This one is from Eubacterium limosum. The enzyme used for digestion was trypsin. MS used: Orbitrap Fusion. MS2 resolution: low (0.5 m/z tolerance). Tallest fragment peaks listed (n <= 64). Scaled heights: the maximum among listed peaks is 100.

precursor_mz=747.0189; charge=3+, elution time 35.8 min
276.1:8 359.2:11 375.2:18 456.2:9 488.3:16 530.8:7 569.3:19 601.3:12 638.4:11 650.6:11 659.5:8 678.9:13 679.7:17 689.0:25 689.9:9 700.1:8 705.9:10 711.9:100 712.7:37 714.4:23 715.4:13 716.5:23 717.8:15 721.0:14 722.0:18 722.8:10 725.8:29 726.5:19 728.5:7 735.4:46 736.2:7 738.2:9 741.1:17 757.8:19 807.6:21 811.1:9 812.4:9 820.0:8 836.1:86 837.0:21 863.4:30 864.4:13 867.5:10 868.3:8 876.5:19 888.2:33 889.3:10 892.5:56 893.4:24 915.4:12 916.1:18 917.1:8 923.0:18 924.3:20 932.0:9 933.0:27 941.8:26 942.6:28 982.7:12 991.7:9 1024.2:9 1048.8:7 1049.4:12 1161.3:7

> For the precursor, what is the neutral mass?
A neutral mass of 2238.035 Da follows from (m/z − 1.00728) × 3.

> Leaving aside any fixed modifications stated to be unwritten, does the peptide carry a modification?
None.

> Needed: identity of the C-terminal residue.
R (arginine).

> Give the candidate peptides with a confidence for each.
MDAHSLDFEDNTFDLIVTR, firm

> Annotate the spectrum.
276.1: y2; 375.2: y3; 488.3: y4; 601.3: y5; 716.5: y6; 863.4: y7; 735.4: y12²⁺; 892.5: y15²⁺; 1161.3: b10; 638.4: b11²⁺; 689.0: b12²⁺; 820.0: b14²⁺; 876.5: b15²⁺; 933.0: b16²⁺; 982.7: b17²⁺; 530.8: y9-H2O²⁺; 679.7: b12-H2O²⁺; 867.5: b15-H2O²⁺; 741.1: p-H2O³⁺; 864.4: y7+i

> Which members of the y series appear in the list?
y2, y3, y4, y5, y6, y7, y12 and y15.

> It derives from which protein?
SAM-dependent methyltransferase (B2M23_19530, A0AAC9QXQ7), residues 103 to 121; the same sequence is also encoded elsewhere (other genes: 1).